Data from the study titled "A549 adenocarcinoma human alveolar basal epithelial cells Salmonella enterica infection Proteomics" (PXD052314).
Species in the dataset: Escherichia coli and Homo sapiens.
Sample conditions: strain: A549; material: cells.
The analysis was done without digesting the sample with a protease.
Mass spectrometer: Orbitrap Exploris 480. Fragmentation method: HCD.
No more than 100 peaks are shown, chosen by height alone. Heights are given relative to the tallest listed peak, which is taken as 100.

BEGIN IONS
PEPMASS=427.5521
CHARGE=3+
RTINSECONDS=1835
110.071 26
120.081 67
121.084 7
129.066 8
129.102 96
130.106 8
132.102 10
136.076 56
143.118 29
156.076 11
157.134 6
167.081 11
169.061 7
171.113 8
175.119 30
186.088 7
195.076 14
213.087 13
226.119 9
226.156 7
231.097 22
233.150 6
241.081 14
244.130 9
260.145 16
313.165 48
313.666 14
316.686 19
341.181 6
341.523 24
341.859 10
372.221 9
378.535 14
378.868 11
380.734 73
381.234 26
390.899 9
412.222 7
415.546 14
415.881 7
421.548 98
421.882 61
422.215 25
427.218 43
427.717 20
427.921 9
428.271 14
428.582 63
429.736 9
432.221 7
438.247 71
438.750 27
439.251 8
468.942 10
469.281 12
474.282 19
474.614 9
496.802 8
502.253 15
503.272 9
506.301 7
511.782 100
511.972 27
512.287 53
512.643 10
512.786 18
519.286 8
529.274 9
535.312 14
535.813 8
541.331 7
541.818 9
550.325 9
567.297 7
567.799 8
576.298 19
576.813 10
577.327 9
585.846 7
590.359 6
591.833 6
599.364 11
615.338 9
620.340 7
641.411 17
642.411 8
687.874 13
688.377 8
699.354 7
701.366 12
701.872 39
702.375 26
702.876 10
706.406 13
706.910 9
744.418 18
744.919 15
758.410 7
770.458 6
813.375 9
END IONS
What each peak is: 175.12 = y1 +R | 519.29 = y4 +GMR | 260.15 = y4^2 | 316.69 = y5^2 +I | 380.73 = y6^2 +K | 438.25 = y7^2 +D | 511.78 = y8^2 +F | 341.52 = y8^3 | 576.30 = y9^2 +E | 502.25 = y4-17 | 615.34 = y5-17 | 372.22 = y6-17^2 | 429.74 = y7-17^2 | 503.27 = y8-17^2 | 567.30 = y9-18^2 | 241.08 = b2-18 | 231.10 = a2 | 421.55 = parent-18^3 | 143.12 = int IG-28 | 171.11 = int IG | 244.13 = int DK | 120.08 = imm. F | 121.08 = imm. F iso1 | 341.86 = y8^3 iso1 | 381.23 = y6^2 iso1 | 421.88 = parent-18^3 iso1 | 422.22 = parent-18^3 iso2 | 438.75 = y7^2 iso1 | 439.25 = y7^2 iso2 | 512.29 = y8^2 iso1 | 512.79 = y8^2 iso2 | 567.80 = y9-18^2 iso1
Possible identities:
#1 EEFDKIGMRR [99%]
Elemental formula: C54H89N17O17S; Theoretical neutral mass: 1279.6343 Da; Precursor error: +0.1 ppm; Intensity explained: 47%; Source protein: Cleavage and polyadenylation specificity factor subunit 5 (NUDT21, O43809); Species: Homo sapiens; Precursor neutral mass: 1279.634 Da; Stretches of unproven order: G7-R9